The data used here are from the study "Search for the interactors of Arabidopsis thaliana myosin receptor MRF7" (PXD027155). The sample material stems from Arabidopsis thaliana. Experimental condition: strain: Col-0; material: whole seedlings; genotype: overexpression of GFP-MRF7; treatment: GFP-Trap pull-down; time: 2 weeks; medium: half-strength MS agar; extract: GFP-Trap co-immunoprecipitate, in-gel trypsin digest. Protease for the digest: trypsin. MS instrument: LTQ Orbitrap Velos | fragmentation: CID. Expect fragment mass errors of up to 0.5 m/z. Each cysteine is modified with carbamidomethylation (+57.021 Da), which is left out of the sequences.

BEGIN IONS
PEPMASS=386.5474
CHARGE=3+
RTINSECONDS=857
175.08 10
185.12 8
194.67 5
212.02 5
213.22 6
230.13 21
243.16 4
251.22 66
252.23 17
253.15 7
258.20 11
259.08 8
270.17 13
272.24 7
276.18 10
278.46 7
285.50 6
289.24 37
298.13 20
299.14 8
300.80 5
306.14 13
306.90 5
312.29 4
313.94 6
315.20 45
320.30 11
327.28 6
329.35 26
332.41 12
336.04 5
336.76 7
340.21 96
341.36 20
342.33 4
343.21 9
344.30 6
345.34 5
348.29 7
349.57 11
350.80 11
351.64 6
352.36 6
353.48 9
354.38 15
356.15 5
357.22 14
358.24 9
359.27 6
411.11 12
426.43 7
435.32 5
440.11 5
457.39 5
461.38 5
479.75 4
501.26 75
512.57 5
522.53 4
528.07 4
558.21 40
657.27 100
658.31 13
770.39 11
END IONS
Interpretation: KNEEGVIVNR - likely
Measured neutral mass: 1156.620 Da
Assigned peaks: [(175.08, "y1"), (289.24, "y2"), (501.26, "y4"), (300.80, "y5(2+)"), (243.16, "b2"), (558.21, "b5"), (770.39, "b7"), (435.32, "b8(2+)"), (251.22, "b4(2+) or y4(2+)"), (320.30, "b6-H2O(2+) or y6-H2O(2+)"), (329.35, "y6(2+) or b6(2+)"), (657.27, "b6 or y6")]